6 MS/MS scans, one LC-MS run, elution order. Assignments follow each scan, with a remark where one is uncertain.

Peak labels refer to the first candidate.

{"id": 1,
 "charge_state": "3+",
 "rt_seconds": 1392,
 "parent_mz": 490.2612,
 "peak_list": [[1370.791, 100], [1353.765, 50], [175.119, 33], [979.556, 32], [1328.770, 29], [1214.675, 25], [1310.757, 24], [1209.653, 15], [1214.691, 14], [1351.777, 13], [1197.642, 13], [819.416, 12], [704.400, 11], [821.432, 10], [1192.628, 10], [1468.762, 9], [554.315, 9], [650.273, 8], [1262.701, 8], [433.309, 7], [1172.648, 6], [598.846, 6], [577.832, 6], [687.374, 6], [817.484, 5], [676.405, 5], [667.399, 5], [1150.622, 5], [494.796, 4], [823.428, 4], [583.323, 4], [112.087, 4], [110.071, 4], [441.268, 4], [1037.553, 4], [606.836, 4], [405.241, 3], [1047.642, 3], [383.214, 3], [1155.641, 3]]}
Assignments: 175.119: y1 | 704.400: b4 | 817.484: b5 | 554.315: y5-H3PO4 | 667.399: y6-H3PO4 | 687.374: b4-NH3 | 598.846: b9-H3PO4(2+) | 676.405: a4 | 1468.762: precursor | 112.087: immonium R-NH3
Potential peptides:
1) (+304.21)-RGGELPGS(+79.97)RR - 0.90

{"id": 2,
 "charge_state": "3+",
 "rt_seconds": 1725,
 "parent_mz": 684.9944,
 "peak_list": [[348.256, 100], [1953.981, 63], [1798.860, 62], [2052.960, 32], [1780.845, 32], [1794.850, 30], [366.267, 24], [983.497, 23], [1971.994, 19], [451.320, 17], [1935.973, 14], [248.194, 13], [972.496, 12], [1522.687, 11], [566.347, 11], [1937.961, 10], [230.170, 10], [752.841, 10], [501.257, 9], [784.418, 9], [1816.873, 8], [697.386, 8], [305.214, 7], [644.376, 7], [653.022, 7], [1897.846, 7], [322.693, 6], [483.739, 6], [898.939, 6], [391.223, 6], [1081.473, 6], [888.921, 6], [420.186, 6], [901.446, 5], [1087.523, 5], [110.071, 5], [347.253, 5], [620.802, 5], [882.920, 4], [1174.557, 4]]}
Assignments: 451.320: y1 | 566.347: y2 | 697.386: y3 | 784.418: y4 | 972.496: y6 | 1087.523: y7 | 1174.557: y8 | 1081.473: b6 | 644.376: b3-H3PO4 | 322.693: b3-H3PO4(2+) | 391.223: b4-H3PO4(2+) | 983.497: b6-H3PO4 | 752.841: b11-H3PO4(2+) | 2052.960: precursor | 110.071: immonium H | 305.214: whole tag
Potential peptides:
1) (+304.21)-RNS(+79.97)HSDSTSMDK(+304.21) - 0.99

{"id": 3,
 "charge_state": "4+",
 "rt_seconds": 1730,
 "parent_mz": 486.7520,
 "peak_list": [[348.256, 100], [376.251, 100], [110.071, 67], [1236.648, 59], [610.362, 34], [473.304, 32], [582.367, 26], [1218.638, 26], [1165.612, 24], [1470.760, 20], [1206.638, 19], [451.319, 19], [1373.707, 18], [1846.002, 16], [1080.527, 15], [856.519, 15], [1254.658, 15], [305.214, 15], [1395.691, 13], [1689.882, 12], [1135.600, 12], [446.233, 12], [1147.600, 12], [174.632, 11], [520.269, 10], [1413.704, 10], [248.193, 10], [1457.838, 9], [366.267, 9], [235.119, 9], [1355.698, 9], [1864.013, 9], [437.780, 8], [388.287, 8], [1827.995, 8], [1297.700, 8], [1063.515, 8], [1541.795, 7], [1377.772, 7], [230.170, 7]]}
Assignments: 451.319: y1 | 376.251: b1 | 473.304: b2 | 610.362: b3 | 1165.612: y8-H3PO4 | 1236.648: y9-H3PO4 | 1373.707: y10-H3PO4 | 1470.760: y11-H3PO4 | 1395.691: b11-H3PO4 | 348.256: a1 | 582.367: a3 | 235.119: internal PH | 110.071: immonium H | 305.214: whole tag
Potential peptides:
1) (+304.21)-APHASS(+79.97)REGTDK(+304.21) - 0.40
2) (+304.21)-APHAS(+79.97)SREGTDK(+304.21) - 0.35
3) (+304.21)-APHASSREGT(+79.97)DK(+304.21) - 0.15
Too few site-determining ions to place the modification firmly.

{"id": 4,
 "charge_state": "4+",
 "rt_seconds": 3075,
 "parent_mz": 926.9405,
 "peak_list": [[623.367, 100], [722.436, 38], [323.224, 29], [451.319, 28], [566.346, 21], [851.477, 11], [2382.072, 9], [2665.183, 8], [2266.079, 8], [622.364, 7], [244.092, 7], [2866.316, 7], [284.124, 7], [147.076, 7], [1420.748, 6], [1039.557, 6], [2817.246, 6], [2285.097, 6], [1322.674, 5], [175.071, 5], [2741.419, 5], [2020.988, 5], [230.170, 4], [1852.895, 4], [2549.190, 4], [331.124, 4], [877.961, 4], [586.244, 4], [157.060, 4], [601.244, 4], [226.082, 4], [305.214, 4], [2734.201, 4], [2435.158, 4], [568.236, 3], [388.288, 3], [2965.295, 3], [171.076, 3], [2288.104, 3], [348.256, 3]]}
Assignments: none made
Potential peptides: no reliable match

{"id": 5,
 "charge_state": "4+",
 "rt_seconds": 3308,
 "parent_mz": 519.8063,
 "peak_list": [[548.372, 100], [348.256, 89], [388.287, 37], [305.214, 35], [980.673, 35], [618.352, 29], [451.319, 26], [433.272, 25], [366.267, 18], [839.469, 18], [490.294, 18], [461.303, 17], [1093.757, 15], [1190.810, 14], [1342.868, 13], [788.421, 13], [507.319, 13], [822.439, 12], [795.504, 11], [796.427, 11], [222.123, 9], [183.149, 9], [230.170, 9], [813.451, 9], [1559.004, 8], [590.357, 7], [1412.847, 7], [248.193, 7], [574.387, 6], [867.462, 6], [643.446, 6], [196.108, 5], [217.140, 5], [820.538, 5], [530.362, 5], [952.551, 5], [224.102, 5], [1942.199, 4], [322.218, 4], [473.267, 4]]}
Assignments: 451.319: y1 | 548.372: y2 | 980.673: y3 | 1093.757: y4 | 1190.810: y5 | 433.272: b1 | 490.294: b2 | 618.352: b3 | 813.451: b9(2+) | 530.362: y2-H2O | 473.267: b2-NH3 | 788.421: b5-H3PO4 | 590.357: a3 | 643.446: internal PIK(+304.21) | 305.214: whole tag
Potential peptides:
1) (+304.21)-QGQTS(+79.97)PIK(+304.21)PK(+304.21) - 0.80
2) (+304.21)-QGQT(+79.97)SPIK(+304.21)PK(+304.21) - 0.15
Too few site-determining ions to place the modification firmly.

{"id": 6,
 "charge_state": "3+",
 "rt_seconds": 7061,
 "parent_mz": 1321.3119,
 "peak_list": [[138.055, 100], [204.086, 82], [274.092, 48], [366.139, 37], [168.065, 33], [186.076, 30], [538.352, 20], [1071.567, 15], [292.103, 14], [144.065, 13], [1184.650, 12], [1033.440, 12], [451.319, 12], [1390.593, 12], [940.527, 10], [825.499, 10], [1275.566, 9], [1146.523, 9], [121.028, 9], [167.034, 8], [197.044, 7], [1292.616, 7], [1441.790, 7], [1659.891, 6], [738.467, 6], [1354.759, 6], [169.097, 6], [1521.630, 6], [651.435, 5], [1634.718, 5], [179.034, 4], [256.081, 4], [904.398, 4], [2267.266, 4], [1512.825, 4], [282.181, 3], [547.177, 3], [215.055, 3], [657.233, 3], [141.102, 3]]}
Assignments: 451.319: y1 | 538.352: y2 | 651.435: y3 | 738.467: y4 | 825.499: y5 | 940.527: y6 | 1071.567: y7 | 1184.650: y8 | 1354.759: y10 | 1441.790: y11 | 1512.825: y12 | 1659.891: y13 | 904.398: b5 | 1033.440: b6 | 1146.523: b7 | 1275.566: b8 | 1390.593: b9 | 1521.630: b10 | 1634.718: b11 | 1292.616: b9-H3PO4 | 282.181: internal PAI
Potential peptides:
1) (+304.21)-TTTS(+79.97)EELEDMLESGNPAIFASGIIMDSSISK(+304.21) - 0.45
2) (+304.21)-TT(+79.97)TSEELEDMLESGNPAIFASGIIMDSSISK(+304.21) - 0.20
3) (+304.21)-TTT(+79.97)SEELEDMLESGNPAIFASGIIMDSSISK(+304.21) - 0.20
4) (+304.21)-T(+79.97)TTSEELEDMLESGNPAIFASGIIMDSSISK(+304.21) - 0.10
Too few site-determining ions to place the modification firmly.

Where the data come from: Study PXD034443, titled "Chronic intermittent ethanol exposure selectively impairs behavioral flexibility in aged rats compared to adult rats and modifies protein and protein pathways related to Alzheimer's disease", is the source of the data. The sample material stems from Rattus norvegicus. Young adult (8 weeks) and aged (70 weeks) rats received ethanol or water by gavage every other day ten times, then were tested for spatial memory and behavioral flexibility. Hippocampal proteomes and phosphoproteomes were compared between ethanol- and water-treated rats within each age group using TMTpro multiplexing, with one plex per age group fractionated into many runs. Conditions of this sample: material: hippocampus; time: aged (70 weeks old at start); extract: phosphopeptide enrichment; tmt mix: ethanol gavage and water gavage rats; fraction: 5. Digest: trypsin. What were the spectra measured on? Q Exactive HF.